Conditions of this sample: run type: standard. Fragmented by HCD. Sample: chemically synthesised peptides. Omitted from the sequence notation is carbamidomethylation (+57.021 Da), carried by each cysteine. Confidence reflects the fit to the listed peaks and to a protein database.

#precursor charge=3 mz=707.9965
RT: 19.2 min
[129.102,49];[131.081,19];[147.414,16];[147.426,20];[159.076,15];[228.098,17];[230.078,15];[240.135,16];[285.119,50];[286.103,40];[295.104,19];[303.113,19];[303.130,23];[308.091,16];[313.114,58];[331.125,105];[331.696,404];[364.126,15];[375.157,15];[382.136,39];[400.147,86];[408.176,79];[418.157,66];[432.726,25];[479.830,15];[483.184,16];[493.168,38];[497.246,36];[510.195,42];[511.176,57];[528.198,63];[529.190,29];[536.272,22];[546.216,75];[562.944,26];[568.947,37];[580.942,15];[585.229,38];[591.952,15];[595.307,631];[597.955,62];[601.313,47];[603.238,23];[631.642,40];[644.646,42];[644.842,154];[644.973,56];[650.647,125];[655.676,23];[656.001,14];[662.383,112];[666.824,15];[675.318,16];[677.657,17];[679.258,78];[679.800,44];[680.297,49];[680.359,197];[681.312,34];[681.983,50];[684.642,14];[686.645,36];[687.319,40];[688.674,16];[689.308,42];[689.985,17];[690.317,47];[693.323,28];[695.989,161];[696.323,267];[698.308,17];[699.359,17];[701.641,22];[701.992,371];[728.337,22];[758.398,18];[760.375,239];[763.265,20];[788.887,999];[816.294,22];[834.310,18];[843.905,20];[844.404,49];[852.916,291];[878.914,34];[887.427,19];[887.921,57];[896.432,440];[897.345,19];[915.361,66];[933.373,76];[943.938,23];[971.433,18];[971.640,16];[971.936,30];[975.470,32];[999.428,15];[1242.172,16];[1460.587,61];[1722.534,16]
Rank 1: GDGTSQGCAVPVESDPRHPR
Match confidence: 99%
PTMs: only the fixed ones
Chemical formula: C85H136N30O32S
Precursor error: +0.9 ppm
Precursor neutral mass: 2120.968 Da
Residues the ladder does not order: G1-D2, P11-V12, S14-D15, P16-R20
Peak annotations:
  131.08 internal GT-CO
  159.08 internal GT
  230.08 b3
  303.13 a4
  313.11 b4-H2O
  331.13 b4
  331.70 y5++
  400.15 b5-H2O
  418.16 b5
  432.73 y7++
  497.25 y8++
  529.19 b6-NH3
  546.22 b6
  585.23 b7-H2O
  595.31 y10++
  603.24 b7
  631.64 y17+++
  644.84 y11++
  650.65 y18+++
  662.38 y5
  680.36 y12++
  701.99 precursor-H2O+++
  760.38 y13++
  763.27 b8
  788.89 y14++
  816.29 b9-H2O
  834.31 b9
  843.91 y15-H2O++
  844.40 y15-NH3++
  852.92 y15++
  887.43 y16-H2O++
  887.92 y16-NH3++
  896.43 y16++
  915.36 b10-H2O
  933.37 b10
  975.47 y18++
  1460.59 b15